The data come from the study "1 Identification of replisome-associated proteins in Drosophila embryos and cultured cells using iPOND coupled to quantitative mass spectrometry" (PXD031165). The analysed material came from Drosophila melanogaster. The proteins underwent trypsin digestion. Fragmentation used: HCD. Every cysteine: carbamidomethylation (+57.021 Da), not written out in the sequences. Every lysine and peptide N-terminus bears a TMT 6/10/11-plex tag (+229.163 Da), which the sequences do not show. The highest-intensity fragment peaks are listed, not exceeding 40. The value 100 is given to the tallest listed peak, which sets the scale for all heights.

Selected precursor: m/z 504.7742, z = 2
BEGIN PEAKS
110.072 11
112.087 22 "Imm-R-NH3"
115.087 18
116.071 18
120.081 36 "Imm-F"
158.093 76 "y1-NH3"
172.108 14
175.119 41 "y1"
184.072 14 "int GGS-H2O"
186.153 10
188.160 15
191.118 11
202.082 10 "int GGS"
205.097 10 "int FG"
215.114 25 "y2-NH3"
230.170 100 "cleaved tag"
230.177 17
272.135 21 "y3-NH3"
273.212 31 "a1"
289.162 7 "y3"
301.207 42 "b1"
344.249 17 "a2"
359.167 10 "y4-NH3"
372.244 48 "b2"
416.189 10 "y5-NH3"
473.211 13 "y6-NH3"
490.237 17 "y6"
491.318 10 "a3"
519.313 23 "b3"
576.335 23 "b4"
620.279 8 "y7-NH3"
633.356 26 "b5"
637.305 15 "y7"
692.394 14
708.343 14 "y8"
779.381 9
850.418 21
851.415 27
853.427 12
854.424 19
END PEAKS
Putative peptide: AAFGGSGGR
Estimated confidence: 99%
Monoisotopic mass: 1007.5351 Da | Mass error: -1.3 ppm | Explained intensity: 76% | Backbone bonds with an ion: 7 of 8 | Protein match: Keratin, type II cytoskeletal 2 epidermal (KRT2, P35908) | Location: 516-524 | Organism: Homo sapiens